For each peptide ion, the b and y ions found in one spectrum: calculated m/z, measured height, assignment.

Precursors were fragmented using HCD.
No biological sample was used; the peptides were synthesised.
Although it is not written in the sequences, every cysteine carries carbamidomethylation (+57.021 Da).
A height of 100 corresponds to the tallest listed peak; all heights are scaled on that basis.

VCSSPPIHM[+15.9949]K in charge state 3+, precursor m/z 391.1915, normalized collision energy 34
147.113 = 15 (y1)
260.106 = 32 (b2)
294.148 = 44 (y2)
321.176 = 29 (y5^2)
347.138 = 2 (b3)
369.702 = 100 (y6^2)
431.207 = 64 (y3)
434.170 = 13 (b4)
456.734 = 2 (y8^2)
531.223 = 5 (b5)
544.291 = 16 (y4)
641.344 = 88 (y5)
738.397 = 74 (y6)
825.429 = 8 (y7)
912.461 = 2 (y8)

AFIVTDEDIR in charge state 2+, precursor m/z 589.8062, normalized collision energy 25
175.119 = 4 (y1)
219.113 = 78 (b2)
288.203 = 20 (y2)
332.197 = 61 (b3)
374.677 = 1 (y6^2)
403.230 = 3 (y3)
424.211 = 2 (y7^2)
431.265 = 10 (b4)
480.753 = 11 (y8^2)
532.273 = 8 (y4)
532.313 = 3 (b5)
554.288 = 2 (y9^2)
647.299 = 21 (y5)
748.347 = 100 (y6)
776.383 = 1 (b7)
847.416 = 92 (y7)
891.409 = 1 (b8)
960.500 = 37 (y8)
1004.494 = 1 (b9)
1107.568 = 1 (y9)

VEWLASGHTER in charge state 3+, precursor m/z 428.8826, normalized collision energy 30
175.119 = 11 (y1)
229.118 = 24 (b2)
271.638 = 9 (y4^2)
304.162 = 5 (y2)
343.664 = 20 (y6^2)
379.183 = 29 (y7^2)
405.209 = 12 (y3)
415.198 = 1 (b3)
435.725 = 17 (y8^2)
528.765 = 5 (y9^2)
542.268 = 6 (y4)
599.290 = 20 (y5)
686.322 = 47 (y6)
743.372 = 4 (b7)
757.359 = 100 (y7)
870.443 = 31 (y8)

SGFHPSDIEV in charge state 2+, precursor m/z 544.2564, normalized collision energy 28
118.086 = 58 (y1)
247.129 = 11 (y2)
364.654 = 7 (b7^2)
398.695 = 2 (y7^2)
421.196 = 4 (b8^2)
429.188 = 31 (b4)
485.717 = 4 (b9^2)
526.241 = 2 (b5)
728.300 = 72 (b7)
841.384 = 100 (b8)
970.427 = 91 (b9)